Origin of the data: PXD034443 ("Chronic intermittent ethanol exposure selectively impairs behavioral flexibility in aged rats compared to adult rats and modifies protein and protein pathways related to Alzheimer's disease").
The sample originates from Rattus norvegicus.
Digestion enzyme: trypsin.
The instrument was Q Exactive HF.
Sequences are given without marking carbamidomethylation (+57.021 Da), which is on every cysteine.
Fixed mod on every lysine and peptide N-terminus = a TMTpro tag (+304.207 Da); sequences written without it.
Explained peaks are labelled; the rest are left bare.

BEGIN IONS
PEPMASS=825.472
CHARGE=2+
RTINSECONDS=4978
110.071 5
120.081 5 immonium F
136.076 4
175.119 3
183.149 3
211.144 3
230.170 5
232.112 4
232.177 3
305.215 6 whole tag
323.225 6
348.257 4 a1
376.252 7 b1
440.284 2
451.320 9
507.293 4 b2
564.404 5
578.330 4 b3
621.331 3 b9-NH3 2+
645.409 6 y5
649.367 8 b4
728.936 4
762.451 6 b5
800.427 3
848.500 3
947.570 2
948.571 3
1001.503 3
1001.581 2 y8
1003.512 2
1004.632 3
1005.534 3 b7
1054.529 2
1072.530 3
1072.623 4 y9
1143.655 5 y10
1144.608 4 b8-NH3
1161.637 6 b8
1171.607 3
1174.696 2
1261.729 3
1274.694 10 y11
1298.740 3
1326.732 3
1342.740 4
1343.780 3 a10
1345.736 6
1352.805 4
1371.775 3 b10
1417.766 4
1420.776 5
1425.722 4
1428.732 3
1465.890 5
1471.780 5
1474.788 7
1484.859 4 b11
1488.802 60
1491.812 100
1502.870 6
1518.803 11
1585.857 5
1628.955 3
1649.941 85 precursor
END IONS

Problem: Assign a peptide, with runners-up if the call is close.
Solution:
* AMAAINERPIIF (prob. 0.99)

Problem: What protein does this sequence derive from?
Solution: Malic enzyme (Me2, A0A0G2K502), residues 420 to 431.

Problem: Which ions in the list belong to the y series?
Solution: y5, y8, y9, y10 and y11.

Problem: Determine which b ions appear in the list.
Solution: b1, b2, b3, b4, b5, b7, b8, b10 and b11.

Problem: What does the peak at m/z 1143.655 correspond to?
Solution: The peak at m/z 1143.655 belongs to y10, i.e. the last 10 residues (AAINERPIIF), charge 1+.